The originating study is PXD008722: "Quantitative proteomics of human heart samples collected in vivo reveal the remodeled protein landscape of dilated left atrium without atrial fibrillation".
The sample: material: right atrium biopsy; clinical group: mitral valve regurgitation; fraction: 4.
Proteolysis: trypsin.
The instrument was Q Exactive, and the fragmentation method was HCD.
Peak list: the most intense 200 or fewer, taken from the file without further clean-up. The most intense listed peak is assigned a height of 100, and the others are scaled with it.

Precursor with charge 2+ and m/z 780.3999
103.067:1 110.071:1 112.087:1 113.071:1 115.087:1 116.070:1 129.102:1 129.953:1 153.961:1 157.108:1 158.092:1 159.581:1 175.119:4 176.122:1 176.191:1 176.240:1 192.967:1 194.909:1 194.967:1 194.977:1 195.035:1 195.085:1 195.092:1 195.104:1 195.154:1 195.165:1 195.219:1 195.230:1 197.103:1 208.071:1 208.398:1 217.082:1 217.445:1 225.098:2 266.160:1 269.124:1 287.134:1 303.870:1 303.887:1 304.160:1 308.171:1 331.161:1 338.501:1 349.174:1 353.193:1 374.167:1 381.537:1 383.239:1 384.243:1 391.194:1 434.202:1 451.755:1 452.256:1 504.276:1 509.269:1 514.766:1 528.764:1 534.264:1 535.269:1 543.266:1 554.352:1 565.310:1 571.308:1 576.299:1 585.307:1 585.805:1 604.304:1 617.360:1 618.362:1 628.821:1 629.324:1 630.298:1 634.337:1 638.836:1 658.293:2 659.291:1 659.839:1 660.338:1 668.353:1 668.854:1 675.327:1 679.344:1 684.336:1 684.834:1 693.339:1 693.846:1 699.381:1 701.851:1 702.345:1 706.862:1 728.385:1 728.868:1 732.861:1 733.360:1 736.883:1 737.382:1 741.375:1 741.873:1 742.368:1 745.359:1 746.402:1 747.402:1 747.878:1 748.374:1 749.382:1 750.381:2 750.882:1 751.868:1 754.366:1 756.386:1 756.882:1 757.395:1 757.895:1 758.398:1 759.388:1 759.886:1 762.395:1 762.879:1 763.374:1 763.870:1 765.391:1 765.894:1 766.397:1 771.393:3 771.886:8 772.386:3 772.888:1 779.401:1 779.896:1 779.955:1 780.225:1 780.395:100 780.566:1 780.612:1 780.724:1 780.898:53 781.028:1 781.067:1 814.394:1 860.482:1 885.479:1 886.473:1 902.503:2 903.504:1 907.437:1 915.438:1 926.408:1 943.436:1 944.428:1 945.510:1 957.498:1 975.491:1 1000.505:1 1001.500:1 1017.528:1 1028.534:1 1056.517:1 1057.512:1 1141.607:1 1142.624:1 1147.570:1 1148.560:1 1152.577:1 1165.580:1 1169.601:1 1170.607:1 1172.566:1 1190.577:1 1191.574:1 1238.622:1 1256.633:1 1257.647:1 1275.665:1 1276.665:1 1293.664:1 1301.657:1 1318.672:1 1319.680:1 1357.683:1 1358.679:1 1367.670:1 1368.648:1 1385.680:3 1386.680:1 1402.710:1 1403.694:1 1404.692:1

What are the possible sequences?
* SHKW[Trp->Kynurenin]DRELISER (90%)

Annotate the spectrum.
110.071 Imm-H, 112.087 Imm-R-NH3, 157.108 y1-H2O, 158.092 y1-NH3, 175.119 y1, 176.122 y1 isotope, 197.103 a2, 217.082 internal SE, 225.098 b2, 266.160 internal HK, 287.134 y2-NH3, 304.160 y2, 353.193 b3, 374.167 y3-NH3, 391.194 y3, 434.202 internal KW[Trp->Kynurenin]D, 451.755 y7 2+, 452.256 y7 2+ isotope, 504.276 y4, 509.269 y8 2+, 528.764 b8 2+, 543.266 b4, 576.299 b9-H2O 2+, 585.307 b9 2+, 585.805 b9 2+ isotope, 604.304 y9 2+, 617.360 y5, 618.362 y5 isotope, 628.821 b10 2+, 629.324 b10 2+ isotope, 630.298 a5, 658.293 b5, 659.291 b5 isotope, 659.839 y10-NH3 2+, 660.338 y10-NH3 2+ isotope, 668.353 y10 2+, 668.854 y10 2+ isotope, 684.336 b11-H2O 2+, 684.834 b11-H2O 2+ isotope, 693.339 b11 2+, 693.846 b11 2+ isotope, 728.385 y6-H2O, 736.883 y11 2+, 737.382 y11 2+ isotope, 746.402 y6, 747.402 y6 isotope, 771.393 p-H2O 2+, 771.886 p-NH3 2+, 772.386 p-NH3 2+ isotope, 772.888 p-NH3 2+ 2nd isotope, 780.395 p 2+, 814.394 b6, 885.479 y7-NH3, 902.503 y7, 903.504 y7 isotope, 915.438 a7, 926.408 b7-NH3, 943.436 b7, 1000.505 y8-NH3, 1001.500 y8-NH3 isotope, 1017.528 y8, 1056.517 b8, 1057.512 b8 isotope, 1141.607 a9, 1152.577 b9-NH3, 1169.601 b9, 1170.607 b9 isotope, 1190.577 y9-NH3, 1191.574 y9-NH3 isotope, 1238.622 b10-H2O, 1256.633 b10, 1257.647 b10 isotope, 1318.672 y10-NH3, 1319.680 y10-NH3 isotope, 1357.683 a11, 1358.679 a11 isotope, 1367.670 b11-H2O, 1368.648 b11-NH3, 1385.680 b11, 1386.680 b11 isotope

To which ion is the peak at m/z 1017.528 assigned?
For m/z 1017.528, the assignment is y8: the last 8 residues (DRELISER), charge 1+.

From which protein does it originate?
Hemopexin (HPX, P02790), residues 78 to 89.

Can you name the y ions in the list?
y1, y2, y3, y4, y5, y6, y7, y8, y9, y10 and y11.